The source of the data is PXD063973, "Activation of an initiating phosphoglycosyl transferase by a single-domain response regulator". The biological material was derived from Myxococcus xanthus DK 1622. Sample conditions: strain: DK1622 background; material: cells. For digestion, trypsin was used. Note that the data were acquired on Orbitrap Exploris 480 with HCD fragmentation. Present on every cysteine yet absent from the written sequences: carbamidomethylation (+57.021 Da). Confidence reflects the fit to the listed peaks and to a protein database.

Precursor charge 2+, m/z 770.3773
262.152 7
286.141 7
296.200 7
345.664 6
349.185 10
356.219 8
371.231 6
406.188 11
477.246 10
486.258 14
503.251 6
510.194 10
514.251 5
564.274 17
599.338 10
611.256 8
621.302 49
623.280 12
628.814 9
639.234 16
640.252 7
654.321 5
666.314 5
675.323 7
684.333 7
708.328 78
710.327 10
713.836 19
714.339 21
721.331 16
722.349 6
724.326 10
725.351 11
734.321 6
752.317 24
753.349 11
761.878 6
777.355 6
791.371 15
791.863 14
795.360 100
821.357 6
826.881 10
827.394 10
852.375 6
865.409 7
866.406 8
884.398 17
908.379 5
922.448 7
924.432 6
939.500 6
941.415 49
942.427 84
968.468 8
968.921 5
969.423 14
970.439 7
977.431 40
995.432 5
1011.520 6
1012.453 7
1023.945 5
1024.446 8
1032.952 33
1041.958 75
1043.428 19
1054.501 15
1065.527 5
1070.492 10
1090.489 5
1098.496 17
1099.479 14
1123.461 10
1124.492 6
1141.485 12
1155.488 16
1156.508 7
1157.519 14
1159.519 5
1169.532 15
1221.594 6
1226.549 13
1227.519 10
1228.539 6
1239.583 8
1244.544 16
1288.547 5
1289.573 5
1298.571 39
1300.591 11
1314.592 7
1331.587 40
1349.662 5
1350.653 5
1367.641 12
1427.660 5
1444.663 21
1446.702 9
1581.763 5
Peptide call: IKEDIGYSIDCAR 0.99
Monoisotopic mass: 1538.7399 Da; Share of listed intensity explained: 16%; Bond coverage: 8 of 12; From protein: Uncharacterized protein (MXAN_2098, Q1DAJ7); Location: 125-137; Protein's organism: Myxococcus xanthus; Measured neutral mass: 1538.740 Da; Order not fixed by the main ion series: S8-D10, C11-R13
Peak assignments: 406.188 y3; 721.331 y6; 884.398 y7; 941.415 y8; 1054.501 y9; 1169.532 y10; 1298.571 y11; 713.836 y12^2+; 371.231 b3; 486.258 b4; 599.338 b5; 714.339 y12^2+ isotope
Likely co-fragmented peptide: LLEGEDAHLSSSQFSSGSQSSR (3+, m/z 770.36): 262.152 y2; 349.185 y3; 356.219 b3; 477.246 y4; 564.274 y5; 708.328 y7; 795.360 y8; 865.409 b8; 942.427 y9; 1065.527 b10; 1070.492 y10; 1157.519 y11; 1239.583 b12; 1331.587 y13; 1367.641 b13; 1444.663 y14